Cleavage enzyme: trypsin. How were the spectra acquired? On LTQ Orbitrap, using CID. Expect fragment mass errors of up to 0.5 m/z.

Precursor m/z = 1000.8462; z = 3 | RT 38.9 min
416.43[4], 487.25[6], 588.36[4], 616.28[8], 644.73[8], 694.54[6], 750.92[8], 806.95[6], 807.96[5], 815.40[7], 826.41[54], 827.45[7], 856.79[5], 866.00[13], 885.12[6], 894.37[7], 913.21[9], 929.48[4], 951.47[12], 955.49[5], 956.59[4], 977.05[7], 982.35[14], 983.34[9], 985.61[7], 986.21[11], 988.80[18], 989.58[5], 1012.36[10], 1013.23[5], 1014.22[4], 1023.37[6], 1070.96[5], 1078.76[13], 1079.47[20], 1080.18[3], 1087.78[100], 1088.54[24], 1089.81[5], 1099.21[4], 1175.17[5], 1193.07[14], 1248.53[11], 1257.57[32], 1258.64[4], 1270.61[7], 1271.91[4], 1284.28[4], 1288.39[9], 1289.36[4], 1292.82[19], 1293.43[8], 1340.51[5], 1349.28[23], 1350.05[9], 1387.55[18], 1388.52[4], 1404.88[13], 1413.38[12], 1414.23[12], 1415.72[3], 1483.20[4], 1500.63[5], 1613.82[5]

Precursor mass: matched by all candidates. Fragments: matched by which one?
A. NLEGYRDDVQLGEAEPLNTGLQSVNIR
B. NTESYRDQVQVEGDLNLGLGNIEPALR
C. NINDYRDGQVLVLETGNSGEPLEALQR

C fits best. Matched fragment ions of the b and y series: 4 for A, 4 for B and 31 for C.

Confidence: firm
Peaks accounted for:
487.25,y4+
588.36,b10++
616.28,y5+
644.73,b11++
815.40,b14++
826.41,y7+
827.45,y7+ 13C
866.00,b15++
894.37,b16++
913.21,y17++
951.47,b17++
955.49,y8+
986.21,b18-H2O++ or b18-NH3++
1012.36,y9+
1013.23,y9+ 13C
1023.37,b19++
1078.76,b20-H2O++
1087.78,b20++
1193.07,b22++
1248.53,b23-H2O++
1257.57,b23++
1288.39,b11+
1289.36,b11+ 13C
1292.82,b24++
1387.55,b12+
1388.52,b12+ 13C
1413.38,b26++
1613.82,y15+